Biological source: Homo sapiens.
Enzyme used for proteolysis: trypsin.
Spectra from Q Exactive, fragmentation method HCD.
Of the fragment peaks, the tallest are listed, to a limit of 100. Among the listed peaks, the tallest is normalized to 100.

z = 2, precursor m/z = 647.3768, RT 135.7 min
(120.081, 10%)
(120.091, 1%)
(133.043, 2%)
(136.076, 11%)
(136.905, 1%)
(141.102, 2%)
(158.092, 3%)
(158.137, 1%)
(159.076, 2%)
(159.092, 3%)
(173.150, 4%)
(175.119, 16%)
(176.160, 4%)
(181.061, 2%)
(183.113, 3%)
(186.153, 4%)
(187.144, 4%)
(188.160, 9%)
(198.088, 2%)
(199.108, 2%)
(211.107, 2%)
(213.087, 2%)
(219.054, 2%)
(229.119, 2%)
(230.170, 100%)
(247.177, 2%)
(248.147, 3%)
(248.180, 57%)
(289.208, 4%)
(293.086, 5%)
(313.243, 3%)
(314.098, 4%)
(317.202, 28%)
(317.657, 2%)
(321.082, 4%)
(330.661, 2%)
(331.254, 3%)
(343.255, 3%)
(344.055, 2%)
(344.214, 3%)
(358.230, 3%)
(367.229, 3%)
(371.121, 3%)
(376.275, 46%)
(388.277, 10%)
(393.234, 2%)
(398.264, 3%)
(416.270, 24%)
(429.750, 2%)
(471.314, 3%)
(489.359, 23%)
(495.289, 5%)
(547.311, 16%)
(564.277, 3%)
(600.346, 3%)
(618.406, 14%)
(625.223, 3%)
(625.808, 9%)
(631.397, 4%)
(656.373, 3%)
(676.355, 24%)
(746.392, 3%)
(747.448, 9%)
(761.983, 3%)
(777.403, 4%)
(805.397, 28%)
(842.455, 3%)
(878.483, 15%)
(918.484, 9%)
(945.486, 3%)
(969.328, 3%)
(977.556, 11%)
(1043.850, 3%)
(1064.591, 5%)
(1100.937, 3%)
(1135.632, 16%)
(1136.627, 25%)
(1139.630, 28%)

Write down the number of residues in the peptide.
The peptide has 7 residues.

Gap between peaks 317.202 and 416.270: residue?
Peak-to-peak difference 99.068; matches valine (V), residue mass 99.068.

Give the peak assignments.
cleaved tag 230.170, a1 289.208, b1 317.202, y1 376.275, a2 388.277, b2-18 398.264, b2 416.270, y2 489.359, b3 547.311, y3 618.406, b4 676.355, y4 747.448, a5 777.403, b5 805.397, y5 878.483, b6 918.484, y6 977.556

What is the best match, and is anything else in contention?
* (tmt)-SVMEELK(tmt), almost certain

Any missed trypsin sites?
No, none.

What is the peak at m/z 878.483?
For m/z 878.483, the assignment is y5: the last 5 residues (MEELK), charge 1+.

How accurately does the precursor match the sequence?
Theoretical m/z = 647.3781, thus error = -1.9 ppm.